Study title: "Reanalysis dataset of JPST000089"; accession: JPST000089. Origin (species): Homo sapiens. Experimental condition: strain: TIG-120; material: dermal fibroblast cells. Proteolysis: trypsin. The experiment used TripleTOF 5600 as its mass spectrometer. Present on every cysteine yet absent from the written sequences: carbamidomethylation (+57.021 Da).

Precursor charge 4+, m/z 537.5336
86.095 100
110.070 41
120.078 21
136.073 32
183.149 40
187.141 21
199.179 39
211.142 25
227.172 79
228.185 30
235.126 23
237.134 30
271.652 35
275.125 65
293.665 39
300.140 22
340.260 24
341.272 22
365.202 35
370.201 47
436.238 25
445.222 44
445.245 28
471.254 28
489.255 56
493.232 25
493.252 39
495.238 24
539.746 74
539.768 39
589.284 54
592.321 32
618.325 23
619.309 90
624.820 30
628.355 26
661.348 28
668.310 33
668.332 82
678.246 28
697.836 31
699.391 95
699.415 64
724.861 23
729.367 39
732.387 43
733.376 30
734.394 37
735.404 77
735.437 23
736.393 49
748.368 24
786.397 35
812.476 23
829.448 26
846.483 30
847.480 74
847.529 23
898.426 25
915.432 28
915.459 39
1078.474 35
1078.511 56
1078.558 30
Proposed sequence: HHITPLLSAVYEGHVSCVK, 0.99
Molecular formula: C96H151N27O27S
Precursor error: +2.8 ppm
Matched intensity: 37%
Bonds covered: 11 of 18
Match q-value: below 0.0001
Species: Homo sapiens
Order not shown by the fragments: I3-T4, P5-L6, S8-A9, S16-K19
Fragment annotation: 493.252: y4, 592.321: y5, 729.367: y6, 786.397: y7, 915.432: y8, 1078.511: y9, 539.746: y9(2+), 589.284: y10(2+), 668.332: y12(2+), 724.861: y13(2+), 275.125: b2, 489.255: b4, 699.391: b6, 812.476: b7, 370.201: b3-H2O, 471.254: b4-H2O, 86.095: immonium L/I, 110.070: immonium H, 136.073: immonium Y